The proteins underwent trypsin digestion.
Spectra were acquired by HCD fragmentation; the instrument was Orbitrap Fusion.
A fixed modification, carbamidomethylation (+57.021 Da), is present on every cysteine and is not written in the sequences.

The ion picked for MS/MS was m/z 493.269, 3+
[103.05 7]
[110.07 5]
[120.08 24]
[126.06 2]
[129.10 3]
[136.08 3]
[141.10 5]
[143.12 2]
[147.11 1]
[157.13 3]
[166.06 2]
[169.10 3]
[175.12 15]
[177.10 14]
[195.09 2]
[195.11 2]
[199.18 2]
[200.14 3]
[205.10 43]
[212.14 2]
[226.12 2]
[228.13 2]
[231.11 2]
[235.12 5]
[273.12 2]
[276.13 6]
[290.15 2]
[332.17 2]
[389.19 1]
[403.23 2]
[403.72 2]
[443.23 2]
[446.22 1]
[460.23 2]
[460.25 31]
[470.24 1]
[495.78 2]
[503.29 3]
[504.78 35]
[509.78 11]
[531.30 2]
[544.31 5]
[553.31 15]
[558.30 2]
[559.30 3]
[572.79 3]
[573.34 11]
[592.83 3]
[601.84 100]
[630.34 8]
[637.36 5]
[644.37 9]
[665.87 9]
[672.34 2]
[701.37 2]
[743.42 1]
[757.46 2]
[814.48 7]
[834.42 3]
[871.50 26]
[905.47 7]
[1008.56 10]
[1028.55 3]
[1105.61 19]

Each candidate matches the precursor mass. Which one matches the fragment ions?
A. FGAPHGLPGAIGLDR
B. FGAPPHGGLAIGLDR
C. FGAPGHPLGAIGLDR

Answer: B

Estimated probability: 99%
Fragment matches:
* 175.12 = y1
* 290.15 = y2
* 403.23 = y3
* 460.25 = y4
* 573.34 = y5
* 644.37 = y6
* 757.46 = y7
* 814.48 = y8
* 871.50 = y9
* 1008.56 = y10
* 504.78 = y10++
* 1105.61 = y11
* 553.31 = y11++
* 601.84 = y12++
* 637.36 = y13++
* 665.87 = y14++
* 205.10 = b2
* 276.13 = b3
* 470.24 = b5
* 834.42 = b9
* 905.47 = b10
* 509.78 = b11++
* 273.12 = y2-NH3
* 443.23 = y4-NH3
* 495.78 = y10-H2O++
* 544.31 = y11-H2O++
* 592.83 = y12-H2O++
* 177.10 = a2
* 141.10 = int AP-CO
* 169.10 = int AP
* 195.09 = int HG
* 195.11 = int PP
* 226.12 = int GAP
* 228.13 = int GGL
* 235.12 = int PH
* 332.17 = int PPH
* 389.19 = int PPHG
* 446.22 = int PPHGG
* 559.30 = int PPHGGL
* 110.07 = H immonium
* 120.08 = F immonium